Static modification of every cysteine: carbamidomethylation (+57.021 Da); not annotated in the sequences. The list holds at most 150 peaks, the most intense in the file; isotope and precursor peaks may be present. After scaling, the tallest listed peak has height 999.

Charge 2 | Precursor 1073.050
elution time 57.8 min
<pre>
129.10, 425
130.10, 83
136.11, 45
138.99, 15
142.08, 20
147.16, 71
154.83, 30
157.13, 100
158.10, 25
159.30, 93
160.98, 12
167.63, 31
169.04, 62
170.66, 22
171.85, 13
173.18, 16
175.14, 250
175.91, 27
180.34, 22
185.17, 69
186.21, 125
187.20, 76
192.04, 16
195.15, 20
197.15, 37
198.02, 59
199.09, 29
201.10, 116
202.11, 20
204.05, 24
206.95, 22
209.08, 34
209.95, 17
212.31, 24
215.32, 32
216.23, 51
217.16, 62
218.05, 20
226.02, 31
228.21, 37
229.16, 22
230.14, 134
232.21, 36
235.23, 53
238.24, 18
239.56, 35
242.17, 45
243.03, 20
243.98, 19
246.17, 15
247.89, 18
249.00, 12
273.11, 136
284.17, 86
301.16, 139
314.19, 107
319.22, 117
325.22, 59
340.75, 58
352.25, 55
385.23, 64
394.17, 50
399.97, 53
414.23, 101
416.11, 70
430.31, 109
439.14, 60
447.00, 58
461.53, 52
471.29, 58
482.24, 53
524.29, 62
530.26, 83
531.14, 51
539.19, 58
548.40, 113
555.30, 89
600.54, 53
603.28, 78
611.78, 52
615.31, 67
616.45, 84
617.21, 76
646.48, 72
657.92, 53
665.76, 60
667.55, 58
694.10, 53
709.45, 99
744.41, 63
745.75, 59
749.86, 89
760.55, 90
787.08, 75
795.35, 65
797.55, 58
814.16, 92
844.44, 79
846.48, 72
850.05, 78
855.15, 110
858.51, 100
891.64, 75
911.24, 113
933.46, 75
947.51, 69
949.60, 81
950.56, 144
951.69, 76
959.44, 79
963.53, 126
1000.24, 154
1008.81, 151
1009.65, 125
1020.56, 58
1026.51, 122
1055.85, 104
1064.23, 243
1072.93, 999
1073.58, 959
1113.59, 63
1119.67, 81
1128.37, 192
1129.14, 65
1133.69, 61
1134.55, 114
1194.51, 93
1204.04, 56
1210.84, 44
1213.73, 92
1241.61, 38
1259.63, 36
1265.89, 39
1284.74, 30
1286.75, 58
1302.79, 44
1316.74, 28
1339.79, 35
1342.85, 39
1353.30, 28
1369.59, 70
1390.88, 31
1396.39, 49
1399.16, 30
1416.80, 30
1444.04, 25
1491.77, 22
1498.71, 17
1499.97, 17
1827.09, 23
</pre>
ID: NWLGLNRGDLTEEVTKGDK, 0.99
Modifications: none
Monoisotopic mass: 2144.0862 Da
Protein: Malate synthase G (glcB, I7FMS9)
Neutral mass: 2144.085 Da
Order not shown by the fragments: N1-W2, L5-R7, G8-D9, L10-E13, T15-K16, G17-D18
Fragment matches: 129.10 = y1-H2O, 147.16 = y1, 273.11 = a2, 284.17 = b2-NH3, 301.16 = b2, 319.22 = y3, 414.23 = b3, 471.29 = b4, 548.40 = y5, 646.48 = y12^2, 1000.24 = b18^2, 1026.51 = b9, 1064.23 = precursor-H2O^2, 1119.67 = y10, 1498.71 = b13

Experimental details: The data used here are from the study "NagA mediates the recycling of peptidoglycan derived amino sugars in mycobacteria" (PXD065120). Sample origin: Mycolicibacterium smegmatis. Experimental condition: material: whole cells; medium: Middlebrook 7H9; time: mid-exponential phase (OD600 0.8); genotype: wild type. Cleavage enzyme: trypsin. The instrument was Orbitrap Fusion. Fragment tolerance: 0.5 m/z.